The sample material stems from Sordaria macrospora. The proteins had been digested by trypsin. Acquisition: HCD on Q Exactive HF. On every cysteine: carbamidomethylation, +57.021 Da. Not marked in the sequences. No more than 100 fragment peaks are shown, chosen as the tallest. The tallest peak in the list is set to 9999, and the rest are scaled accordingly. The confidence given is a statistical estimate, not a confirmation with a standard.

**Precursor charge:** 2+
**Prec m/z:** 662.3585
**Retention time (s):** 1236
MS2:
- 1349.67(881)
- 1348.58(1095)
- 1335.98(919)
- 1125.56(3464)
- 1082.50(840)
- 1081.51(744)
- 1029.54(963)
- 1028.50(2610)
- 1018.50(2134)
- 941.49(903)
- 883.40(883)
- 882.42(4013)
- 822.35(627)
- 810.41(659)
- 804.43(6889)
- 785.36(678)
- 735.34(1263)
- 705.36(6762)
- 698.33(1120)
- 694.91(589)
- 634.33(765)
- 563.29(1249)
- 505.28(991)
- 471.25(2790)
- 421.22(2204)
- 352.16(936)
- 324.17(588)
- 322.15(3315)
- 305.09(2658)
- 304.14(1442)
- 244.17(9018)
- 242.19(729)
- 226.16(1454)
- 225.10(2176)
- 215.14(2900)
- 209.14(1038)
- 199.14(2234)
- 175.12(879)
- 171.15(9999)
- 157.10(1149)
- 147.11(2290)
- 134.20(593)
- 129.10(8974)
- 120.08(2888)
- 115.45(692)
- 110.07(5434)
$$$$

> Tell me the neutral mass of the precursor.
Applying (m/z − 1.00728) × 2 yields 1322.702 Da.

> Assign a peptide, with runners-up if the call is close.
VVPSHVAENFPK - 99%

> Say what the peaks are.
110.07 is immonium H | 120.08 is immonium F | 129.10 is y1-H2O | 147.11 is y1 | 171.15 is a2 | 199.14 is b2 | 225.10 is int. SH | 226.16 is y2-H2O | 244.17 is y2 | 304.14 is int. PSH-H2O | 322.15 is int. PSH | 324.17 is int. SHV | 421.22 is int. VPSH | 471.25 is y8++ | 505.28 is y4 | 563.29 is y10++ | 634.33 is y5 | 705.36 is y6 | 804.43 is y7 | 941.49 is y8 | 1125.56 is y10

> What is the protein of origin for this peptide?
Large ribosomal subunit protein bL28m (SMACR_08141, A0A8S8ZI80), residues 58 to 69.

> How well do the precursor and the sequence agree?
Using the theoretical m/z of 662.3564, one obtains an error of +3.1 ppm.

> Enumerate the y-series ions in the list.
y1, y2, y4, y5, y6, y7, y8 and y10.

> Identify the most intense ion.
m/z 171.15 is identified as a2, representing the first 2 residues (VV), charge 1+, minus CO.